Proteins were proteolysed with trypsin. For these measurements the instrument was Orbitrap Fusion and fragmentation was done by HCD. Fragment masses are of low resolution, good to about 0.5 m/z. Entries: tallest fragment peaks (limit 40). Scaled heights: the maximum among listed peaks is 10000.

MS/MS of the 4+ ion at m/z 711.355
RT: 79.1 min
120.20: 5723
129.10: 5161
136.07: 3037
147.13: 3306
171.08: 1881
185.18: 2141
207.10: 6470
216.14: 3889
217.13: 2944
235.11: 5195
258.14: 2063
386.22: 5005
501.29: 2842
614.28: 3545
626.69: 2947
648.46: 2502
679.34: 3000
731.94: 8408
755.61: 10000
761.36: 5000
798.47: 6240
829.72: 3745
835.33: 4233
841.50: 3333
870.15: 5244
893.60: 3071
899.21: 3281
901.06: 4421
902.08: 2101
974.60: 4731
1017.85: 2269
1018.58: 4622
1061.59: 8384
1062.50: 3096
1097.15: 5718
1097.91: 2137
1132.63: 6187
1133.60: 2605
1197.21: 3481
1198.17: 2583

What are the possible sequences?
FSSQEAASSFGDDRLLIEKFIDNPR
Reliability: firm

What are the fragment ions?
120.20 immonium F, 207.10 a2, 235.11 b2, 386.22 y3, 501.29 y4, 614.28 y5, 679.34 y17^3 or y11^2, 731.94 y19^3, 755.61 y20^3, 761.36 y6, 798.47 y21^3, 870.15 y23^3, 899.21 y24^3, 901.06 y15^2, 974.60 y16^2, 1017.85 y17^2, 1018.58 y8, 1061.59 y18^2, 1097.15 y19^2, 1132.63 y20^2, 1197.21 y21^2

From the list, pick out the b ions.
b2.

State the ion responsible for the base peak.
m/z 755.61 is assigned as y20^3, that is, the last 20 residues (AASSFGDDRLLIEKFIDNPR), charge 3+.